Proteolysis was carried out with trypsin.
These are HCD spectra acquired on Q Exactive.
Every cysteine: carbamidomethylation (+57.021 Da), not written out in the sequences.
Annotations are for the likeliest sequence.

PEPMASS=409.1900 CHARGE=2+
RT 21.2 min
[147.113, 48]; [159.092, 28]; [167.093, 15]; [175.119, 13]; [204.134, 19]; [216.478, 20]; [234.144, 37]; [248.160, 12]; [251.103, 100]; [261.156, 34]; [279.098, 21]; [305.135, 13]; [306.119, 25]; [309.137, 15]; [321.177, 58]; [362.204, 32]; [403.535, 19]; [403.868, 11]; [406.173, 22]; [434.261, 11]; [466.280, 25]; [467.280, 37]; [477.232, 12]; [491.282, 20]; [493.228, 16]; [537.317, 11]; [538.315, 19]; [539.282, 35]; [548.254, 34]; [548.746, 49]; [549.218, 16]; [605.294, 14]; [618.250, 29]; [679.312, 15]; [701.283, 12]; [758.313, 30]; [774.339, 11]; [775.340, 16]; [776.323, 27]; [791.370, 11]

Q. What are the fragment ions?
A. 147.113 -> y1; 248.160 -> y2; 539.282 -> y5; 279.098 -> b2; 251.103 -> a2

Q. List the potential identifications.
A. DYGYATK [0.95]

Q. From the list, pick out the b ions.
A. b2.

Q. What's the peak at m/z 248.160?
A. mz=248.160; ion=y2; description=the last 2 residues (TK), charge 1+

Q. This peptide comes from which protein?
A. Rbmy (D3JUI7), residues 208 to 214 (shared; other genes: 1).